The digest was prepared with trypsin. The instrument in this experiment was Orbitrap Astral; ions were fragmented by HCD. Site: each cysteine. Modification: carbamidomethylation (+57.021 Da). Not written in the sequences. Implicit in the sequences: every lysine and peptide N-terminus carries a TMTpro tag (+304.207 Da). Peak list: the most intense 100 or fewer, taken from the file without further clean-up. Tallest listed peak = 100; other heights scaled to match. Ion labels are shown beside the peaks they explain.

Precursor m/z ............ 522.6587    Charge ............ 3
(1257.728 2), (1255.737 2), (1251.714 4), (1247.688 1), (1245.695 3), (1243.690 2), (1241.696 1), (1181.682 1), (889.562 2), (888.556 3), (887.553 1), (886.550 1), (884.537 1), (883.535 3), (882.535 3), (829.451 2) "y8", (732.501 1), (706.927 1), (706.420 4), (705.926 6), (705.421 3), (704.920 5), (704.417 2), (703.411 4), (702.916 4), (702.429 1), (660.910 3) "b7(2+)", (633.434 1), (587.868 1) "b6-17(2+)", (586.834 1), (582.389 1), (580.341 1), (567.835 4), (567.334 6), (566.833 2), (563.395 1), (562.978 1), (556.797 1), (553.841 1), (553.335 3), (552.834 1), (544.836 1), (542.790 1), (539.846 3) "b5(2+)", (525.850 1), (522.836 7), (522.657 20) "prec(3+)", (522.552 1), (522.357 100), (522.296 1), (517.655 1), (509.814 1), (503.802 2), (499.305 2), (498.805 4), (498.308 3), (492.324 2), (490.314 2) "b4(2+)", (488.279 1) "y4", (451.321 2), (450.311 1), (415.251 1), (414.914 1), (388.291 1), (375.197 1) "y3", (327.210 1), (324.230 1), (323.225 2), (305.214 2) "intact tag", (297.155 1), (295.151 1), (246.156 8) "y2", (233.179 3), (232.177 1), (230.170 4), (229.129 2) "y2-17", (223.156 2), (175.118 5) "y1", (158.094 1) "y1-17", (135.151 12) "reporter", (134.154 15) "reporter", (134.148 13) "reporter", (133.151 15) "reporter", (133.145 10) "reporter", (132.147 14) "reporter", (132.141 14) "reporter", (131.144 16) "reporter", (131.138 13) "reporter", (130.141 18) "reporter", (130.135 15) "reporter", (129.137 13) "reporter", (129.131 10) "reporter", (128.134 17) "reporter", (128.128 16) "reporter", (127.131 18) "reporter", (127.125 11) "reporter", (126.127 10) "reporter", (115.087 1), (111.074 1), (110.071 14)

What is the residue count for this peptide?
Residues: 9.

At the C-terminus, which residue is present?
Arginine, i.e. R.

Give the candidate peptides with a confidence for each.
KANGVLEAR (confident, 99%)

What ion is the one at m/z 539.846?
That's b5(2+) at m/z 539.846, in other words the first 5 residues (KANGV), charge 2+.

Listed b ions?
b4, b5 and b7.

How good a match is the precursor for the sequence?
The m/z calculates to 522.6588, so the error is -0.2 ppm.